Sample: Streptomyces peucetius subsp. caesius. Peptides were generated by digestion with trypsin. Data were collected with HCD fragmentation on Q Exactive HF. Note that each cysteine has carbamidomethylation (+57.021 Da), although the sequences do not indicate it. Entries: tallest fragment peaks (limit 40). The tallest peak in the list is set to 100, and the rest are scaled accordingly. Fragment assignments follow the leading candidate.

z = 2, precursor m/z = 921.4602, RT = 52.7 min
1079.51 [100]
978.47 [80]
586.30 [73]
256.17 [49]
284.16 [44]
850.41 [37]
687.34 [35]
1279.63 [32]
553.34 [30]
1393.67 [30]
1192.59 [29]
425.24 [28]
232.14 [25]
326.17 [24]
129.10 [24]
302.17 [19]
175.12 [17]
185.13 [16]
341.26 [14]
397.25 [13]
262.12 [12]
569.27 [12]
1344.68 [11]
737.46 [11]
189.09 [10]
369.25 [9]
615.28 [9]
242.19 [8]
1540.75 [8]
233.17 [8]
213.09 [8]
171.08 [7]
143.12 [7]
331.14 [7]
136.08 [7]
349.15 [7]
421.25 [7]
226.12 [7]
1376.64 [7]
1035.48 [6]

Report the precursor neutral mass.
Using (m/z − 1.00728) × 2, the mass is 1840.906 Da.

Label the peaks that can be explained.
y1 = 175.12, y2 = 232.14, y5 = 586.30, y6 = 687.34, y7 = 850.41, y9 = 978.47, y10 = 1079.51, y11 = 1192.59, y12 = 1279.63, y13 = 1393.67, y14 = 1540.75, b2 = 189.09, b3 = 302.17, y5-NH3 = 569.27, y13-NH3 = 1376.64, b2-H2O = 171.08, b3-H2O = 284.16, internal-PQ = 226.12, internal-FN = 262.12, internal-FNS-H2O = 331.14, internal-FNS = 349.15, imm. Y = 136.08

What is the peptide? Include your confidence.
TSLFNSLTGAYTPQEGR
Conf.: 0.99